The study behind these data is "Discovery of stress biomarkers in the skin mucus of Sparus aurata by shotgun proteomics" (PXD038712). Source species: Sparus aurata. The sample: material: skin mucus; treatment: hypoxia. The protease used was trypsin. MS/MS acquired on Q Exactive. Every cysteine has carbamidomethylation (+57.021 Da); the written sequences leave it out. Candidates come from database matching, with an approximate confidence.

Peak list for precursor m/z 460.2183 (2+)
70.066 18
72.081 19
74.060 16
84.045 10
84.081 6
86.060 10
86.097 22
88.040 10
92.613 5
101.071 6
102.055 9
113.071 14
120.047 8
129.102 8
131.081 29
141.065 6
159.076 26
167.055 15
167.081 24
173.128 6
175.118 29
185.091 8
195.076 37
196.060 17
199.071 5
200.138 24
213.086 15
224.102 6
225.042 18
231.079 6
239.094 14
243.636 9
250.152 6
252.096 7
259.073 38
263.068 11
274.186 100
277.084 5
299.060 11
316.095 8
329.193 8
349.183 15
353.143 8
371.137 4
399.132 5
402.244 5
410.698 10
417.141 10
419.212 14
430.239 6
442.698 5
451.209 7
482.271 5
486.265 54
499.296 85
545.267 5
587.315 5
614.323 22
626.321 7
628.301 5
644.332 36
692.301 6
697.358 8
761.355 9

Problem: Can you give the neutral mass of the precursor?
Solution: 918.422 Da, the result of (m/z minus 1.00728) times 2.

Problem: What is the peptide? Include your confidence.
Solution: GTM[+15.9949]DPNLR, probability 99%

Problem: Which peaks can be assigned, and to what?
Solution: 70.066 (imm(P)) | 74.060 (imm(T)) | 86.097 (imm(L/I)) | 88.040 (imm(D)) | 131.081 (a(2)) | 141.065 (b(2)-H2O) | 159.076 (b(2)) | 175.118 (y(1)) | 250.152 (y(4)^2) | 402.244 (y(3)) | 451.209 (p-H2O^2) | 482.271 (y(4)-NH3) | 499.296 (y(4)) | 614.323 (y(5)) | 697.358 (y(6)-CH4SO) | 761.355 (y(6))

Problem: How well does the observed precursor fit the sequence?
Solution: Computed m/z 460.2187, giving -0.9 ppm error.